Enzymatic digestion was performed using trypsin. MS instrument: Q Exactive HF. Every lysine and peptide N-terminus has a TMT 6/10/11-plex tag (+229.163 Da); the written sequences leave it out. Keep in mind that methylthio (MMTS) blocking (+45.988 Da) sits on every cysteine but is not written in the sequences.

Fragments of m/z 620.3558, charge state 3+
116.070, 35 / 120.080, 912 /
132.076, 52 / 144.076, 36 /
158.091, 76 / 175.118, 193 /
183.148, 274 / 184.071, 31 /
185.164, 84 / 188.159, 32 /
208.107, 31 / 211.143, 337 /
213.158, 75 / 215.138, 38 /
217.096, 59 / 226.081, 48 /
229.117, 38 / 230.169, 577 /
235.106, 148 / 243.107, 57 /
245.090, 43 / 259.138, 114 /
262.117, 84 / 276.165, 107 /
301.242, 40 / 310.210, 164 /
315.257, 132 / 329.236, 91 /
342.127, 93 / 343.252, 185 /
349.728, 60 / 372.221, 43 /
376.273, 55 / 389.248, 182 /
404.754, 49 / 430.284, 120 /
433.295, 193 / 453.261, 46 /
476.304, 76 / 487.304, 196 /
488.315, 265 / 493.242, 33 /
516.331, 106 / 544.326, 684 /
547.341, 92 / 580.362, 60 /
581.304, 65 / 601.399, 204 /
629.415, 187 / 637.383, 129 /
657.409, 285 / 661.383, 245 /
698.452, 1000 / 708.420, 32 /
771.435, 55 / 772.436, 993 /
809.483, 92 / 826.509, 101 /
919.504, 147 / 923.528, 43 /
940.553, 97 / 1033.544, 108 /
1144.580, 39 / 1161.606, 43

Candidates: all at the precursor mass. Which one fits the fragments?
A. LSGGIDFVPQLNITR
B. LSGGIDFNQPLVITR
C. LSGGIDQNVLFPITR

B, sequence LSGGIDFNQPLVITR. Matched fragment ions of the b and y series: 11 for A, 18 for B and 9 for C.

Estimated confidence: 99%
Peak identities: 120.080 imm(F), 158.091 y1-NH3, 175.118 y1, 183.148 int(PL-CO), 185.164 int(LV-CO), 211.143 int(PL), 213.158 int(LV), 215.138 int(IT), 229.117 int(ID), 230.169 intact tag, 243.107 int(NQ), 259.138 y2-NH3, 262.117 int(FN), 276.165 y2, 310.210 int(PLV), 315.257 a1, 343.252 b1, 349.728 y6(2+), 372.221 y3-NH3, 389.248 y3, 404.754 y7-H2O(2+), 430.284 b2, 487.304 b3, 488.315 y4, 516.331 a4, 544.326 b4, 601.399 y5, 629.415 a5, 657.409 b5, 698.452 y6, 772.436 b6, 809.483 y7-NH3, 826.509 y7, 919.504 b7, 923.528 y8-NH3, 940.553 y8, 1033.544 b8, 1144.580 b9-NH3, 1161.606 b9
Likely interfering peptide: VFANPEDCAGFGK/3 at m/z 620.31, with 376.273 y1, 433.295 y2, 476.304 b2, 547.341 b3, 580.362 y3, 637.383 y4, 661.383 b4, 708.420 y5